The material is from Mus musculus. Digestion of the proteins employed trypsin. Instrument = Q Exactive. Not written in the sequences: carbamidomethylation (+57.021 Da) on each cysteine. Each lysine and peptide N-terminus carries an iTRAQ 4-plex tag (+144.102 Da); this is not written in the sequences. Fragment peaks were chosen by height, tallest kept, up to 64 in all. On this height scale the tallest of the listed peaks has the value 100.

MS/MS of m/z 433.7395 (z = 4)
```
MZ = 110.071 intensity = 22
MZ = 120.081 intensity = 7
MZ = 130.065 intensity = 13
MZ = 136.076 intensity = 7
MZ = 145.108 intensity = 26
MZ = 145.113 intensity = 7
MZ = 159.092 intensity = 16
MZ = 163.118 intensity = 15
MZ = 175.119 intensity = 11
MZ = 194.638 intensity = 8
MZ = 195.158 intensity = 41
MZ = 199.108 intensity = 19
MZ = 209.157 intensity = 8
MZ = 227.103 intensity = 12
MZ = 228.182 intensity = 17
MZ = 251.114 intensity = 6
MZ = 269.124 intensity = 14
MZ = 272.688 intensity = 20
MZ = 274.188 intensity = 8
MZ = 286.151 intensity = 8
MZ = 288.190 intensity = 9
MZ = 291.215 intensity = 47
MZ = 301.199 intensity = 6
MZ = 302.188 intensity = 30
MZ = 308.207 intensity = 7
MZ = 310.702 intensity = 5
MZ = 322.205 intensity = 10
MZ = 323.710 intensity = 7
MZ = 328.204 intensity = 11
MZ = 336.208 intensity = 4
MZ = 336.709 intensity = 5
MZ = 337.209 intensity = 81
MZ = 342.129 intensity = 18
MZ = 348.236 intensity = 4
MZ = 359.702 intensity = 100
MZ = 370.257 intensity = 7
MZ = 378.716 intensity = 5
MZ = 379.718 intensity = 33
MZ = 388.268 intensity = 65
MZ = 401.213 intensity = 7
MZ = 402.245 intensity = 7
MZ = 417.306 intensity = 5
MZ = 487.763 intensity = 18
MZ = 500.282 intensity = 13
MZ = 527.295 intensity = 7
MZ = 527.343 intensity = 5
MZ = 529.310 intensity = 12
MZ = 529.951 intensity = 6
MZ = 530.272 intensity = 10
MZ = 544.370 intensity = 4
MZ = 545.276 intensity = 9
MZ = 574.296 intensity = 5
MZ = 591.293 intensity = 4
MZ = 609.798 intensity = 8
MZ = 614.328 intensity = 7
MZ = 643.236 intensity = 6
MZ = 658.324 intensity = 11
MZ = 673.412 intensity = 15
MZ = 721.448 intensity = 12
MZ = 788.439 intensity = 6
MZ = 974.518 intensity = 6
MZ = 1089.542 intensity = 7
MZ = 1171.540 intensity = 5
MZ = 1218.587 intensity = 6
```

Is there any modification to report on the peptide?
None to report.

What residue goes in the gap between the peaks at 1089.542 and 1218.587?
The gap amounts to 129.045; the matching residue is glutamate (E) at residue mass 129.043.

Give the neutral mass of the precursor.
First m/z − 1.00728, then × 4: 1730.929 Da.

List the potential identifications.
KPEDWDERPK
Confidence: 99%
Runners-up: none found

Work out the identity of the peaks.
ion	m/z
y1	291.215
y2	388.268
y2++	194.638
y3	544.370
y3++	272.688
y4	673.412
y4++	337.209
y5	788.439
y6	974.518
y6++	487.763
y7	1089.542
y7++	545.276
y8	1218.587
y8++	609.798
y9++	658.324
b1	417.306
b1++	209.157
b3++	322.205
b4++	379.718
b6++	530.272
y1-NH3	274.188
y2-H2O	370.257
y3-NH3	527.343
y4-H2O++	328.204
internal PE-CO	199.108
internal PE	227.103
internal ER	286.151
internal PED	342.129
internal PEDWD	643.236
imm(W)	159.092
intact tag	145.108